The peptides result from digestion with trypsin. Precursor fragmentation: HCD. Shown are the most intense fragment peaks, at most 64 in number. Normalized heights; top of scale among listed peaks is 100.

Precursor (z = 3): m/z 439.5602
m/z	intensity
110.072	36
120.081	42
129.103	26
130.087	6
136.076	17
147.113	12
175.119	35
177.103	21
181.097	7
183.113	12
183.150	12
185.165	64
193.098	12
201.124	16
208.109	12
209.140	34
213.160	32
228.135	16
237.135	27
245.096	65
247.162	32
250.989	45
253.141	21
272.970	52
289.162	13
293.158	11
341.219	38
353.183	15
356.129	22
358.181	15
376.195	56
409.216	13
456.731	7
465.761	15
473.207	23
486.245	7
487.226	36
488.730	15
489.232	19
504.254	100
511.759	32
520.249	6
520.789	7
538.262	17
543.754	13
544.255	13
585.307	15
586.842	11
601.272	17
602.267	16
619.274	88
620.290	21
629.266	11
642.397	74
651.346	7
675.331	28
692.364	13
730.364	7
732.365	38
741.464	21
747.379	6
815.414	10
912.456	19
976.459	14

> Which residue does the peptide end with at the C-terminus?
R, that is, arginine.

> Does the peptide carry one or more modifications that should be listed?
Yes, report oxidation on M5.

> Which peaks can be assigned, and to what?
175.119 -> y1; 185.165 -> a2; 213.160 -> b2; 289.162 -> y2; 341.219 -> b3; 358.181 -> y3-18; 376.195 -> y3; 456.731 -> y8-64^2; 473.207 -> internal PM[Oxidation]ID; 486.245 -> y4-18; 487.226 -> y4-17; 488.730 -> y8^2; 489.232 -> y8^2 13C; 504.254 -> y4; 543.754 -> y9-18^2; 544.255 -> y9-18^2 13C; 585.307 -> b5; 601.272 -> y5-18; 619.274 -> y5; 732.365 -> y6; 912.456 -> y8-64; 976.459 -> y8

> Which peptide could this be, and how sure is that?
IVQPM[Oxidation]IDQSNR
Est. probability: 0.99

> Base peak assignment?
Peak at m/z 504.254, assigned y4: the last 4 residues (QSNR), charge 1+.

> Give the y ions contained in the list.
y1, y2, y3, y4, y5, y6 and y8.

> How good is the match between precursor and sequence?
Theoretical m/z = 439.5591, thus error = +2.5 ppm.